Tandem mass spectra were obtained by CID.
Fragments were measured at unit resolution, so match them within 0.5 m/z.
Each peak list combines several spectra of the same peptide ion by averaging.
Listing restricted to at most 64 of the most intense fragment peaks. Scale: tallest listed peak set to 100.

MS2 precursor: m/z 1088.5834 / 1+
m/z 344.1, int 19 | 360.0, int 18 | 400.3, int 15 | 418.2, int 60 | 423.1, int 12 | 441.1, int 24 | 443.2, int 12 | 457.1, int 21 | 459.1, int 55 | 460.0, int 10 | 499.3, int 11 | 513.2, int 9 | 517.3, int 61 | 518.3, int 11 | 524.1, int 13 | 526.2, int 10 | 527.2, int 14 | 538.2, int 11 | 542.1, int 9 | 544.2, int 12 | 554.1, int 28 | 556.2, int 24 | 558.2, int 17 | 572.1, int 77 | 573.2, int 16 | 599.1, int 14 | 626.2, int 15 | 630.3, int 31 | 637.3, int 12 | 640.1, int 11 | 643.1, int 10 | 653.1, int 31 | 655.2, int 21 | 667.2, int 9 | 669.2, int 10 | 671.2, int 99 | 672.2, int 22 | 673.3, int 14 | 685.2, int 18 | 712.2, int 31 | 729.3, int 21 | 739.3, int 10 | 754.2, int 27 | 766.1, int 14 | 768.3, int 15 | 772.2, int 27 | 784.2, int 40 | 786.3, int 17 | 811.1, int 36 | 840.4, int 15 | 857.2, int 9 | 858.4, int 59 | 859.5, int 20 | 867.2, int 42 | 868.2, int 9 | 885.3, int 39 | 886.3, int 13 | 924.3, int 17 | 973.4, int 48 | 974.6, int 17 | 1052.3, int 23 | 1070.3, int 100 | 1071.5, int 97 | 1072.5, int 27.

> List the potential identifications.
DDEVIVLTGK [99%]

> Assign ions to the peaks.
b6 = 671.2, b5 = 572.1, y5 = 517.3, y4 = 418.2, y8 = 858.4, b4 = 459.1, y9 = 973.4, b8-H2O = 867.2, b7 = 784.2, b8 = 885.3, b6-H2O = 653.1, y6 = 630.3, b5-H2O = 554.1, b6 isotope = 672.2, y7 = 729.3, y8 isotope = 859.5, b3 = 360.0, y9 isotope = 974.6, b9-H2O = 924.3, b5 isotope = 573.2, y8-H2O = 840.4, b8 isotope = 886.3, y5 isotope = 518.3, b4 isotope = 460.0, b8-H2O isotope = 868.2

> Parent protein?
Large ribosomal subunit protein uL24 (rplX, P60624), residues 8 to 17.

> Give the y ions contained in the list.
y4, y5, y6, y7, y8 and y9.

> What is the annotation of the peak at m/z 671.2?
Ion b6 is the peak at m/z 671.2: the first 6 residues (DDEVIV), charge 1+.

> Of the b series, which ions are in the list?
b3, b4, b5, b6, b7 and b8.